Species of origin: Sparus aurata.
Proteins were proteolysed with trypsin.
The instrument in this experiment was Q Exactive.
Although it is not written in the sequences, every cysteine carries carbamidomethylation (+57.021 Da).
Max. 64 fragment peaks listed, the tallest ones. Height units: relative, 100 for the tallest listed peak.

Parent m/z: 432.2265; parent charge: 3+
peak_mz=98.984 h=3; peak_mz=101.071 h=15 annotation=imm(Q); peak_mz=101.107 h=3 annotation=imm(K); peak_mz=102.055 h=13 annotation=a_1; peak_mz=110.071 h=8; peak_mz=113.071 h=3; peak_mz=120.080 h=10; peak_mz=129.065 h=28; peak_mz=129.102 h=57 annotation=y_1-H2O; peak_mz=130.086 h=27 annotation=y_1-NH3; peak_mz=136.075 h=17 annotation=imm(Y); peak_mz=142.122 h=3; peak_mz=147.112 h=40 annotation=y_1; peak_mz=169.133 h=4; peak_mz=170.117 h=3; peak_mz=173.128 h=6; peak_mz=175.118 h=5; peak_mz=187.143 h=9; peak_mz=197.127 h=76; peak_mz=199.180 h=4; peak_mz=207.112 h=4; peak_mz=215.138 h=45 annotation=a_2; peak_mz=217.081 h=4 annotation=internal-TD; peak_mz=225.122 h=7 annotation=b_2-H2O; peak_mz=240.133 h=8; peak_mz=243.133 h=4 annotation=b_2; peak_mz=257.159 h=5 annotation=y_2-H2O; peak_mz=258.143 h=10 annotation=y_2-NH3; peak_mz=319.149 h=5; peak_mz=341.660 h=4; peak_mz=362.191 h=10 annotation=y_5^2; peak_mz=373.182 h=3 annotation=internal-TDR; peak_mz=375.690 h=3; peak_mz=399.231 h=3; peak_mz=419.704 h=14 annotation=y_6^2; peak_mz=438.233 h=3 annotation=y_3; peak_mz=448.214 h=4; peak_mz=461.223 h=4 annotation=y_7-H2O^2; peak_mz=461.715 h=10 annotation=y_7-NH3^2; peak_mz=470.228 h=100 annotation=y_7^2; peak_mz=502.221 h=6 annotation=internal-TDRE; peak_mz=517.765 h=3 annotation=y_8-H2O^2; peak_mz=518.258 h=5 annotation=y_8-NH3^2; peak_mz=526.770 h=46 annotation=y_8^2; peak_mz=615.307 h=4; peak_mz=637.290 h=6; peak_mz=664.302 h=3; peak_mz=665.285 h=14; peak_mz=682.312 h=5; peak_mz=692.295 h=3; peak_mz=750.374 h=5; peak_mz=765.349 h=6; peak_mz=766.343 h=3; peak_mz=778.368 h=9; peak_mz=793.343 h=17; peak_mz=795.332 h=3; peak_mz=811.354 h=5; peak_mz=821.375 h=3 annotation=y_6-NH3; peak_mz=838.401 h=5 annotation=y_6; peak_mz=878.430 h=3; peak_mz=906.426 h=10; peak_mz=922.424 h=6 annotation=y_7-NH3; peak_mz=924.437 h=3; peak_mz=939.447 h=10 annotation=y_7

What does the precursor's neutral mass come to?
The neutral mass is 1293.658 Da, from (m/z − 1.00728) × 3.

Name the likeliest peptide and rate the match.
EIITDREYQK, 99%

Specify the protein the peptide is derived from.
Uncharacterized LOC115587419 (LOC115587419, A0A671W5H9), residues 139 to 148.

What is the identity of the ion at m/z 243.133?
The peak at m/z 243.133 is assigned to b_2, which represents the first 2 residues (EI), charge 1+.

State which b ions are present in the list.
b2.